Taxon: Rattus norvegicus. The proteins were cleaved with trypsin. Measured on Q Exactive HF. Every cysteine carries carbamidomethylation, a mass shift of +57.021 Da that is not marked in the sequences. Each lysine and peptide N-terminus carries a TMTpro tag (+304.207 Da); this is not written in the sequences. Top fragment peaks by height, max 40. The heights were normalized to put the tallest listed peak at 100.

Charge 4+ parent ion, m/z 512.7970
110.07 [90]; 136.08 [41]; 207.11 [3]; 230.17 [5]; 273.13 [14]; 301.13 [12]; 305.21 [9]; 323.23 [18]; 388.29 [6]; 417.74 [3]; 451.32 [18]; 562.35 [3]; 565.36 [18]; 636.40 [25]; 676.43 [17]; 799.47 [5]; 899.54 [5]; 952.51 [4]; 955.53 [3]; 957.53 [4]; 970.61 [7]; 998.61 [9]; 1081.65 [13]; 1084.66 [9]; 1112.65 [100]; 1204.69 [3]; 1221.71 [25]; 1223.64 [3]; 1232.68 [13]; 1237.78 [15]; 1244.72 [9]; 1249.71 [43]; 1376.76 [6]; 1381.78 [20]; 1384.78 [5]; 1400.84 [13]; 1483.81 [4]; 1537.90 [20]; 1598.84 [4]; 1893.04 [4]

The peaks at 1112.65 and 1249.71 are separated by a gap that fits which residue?
The gap equals 137.06 and corresponds to histidine (H), which has a residue mass of 137.06.

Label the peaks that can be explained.
* 110.07 = Imm-H
* 136.08 = Imm-Y
* 273.13 = int. HY-CO
* 301.13 = int. HY
* 305.21 = tag ion
* 451.32 = y1
* 565.36 = y2
* 636.40 = y3
* 799.47 = y4
* 899.54 = b5
* 970.61 = a6
* 998.61 = b6
* 1084.66 = a7
* 1112.65 = b7
* 1221.71 = a8
* 1232.68 = b8-NH3
* 1249.71 = b8
* 1376.76 = y9
* 1483.81 = b10

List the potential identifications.
1) NRPINVNHYANK	firm

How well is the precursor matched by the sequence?
m/z (calc) = 512.7966; error = +0.8 ppm.

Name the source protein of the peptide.
Ninjurin-1 (Ninj1, P70617), residues 33 to 44.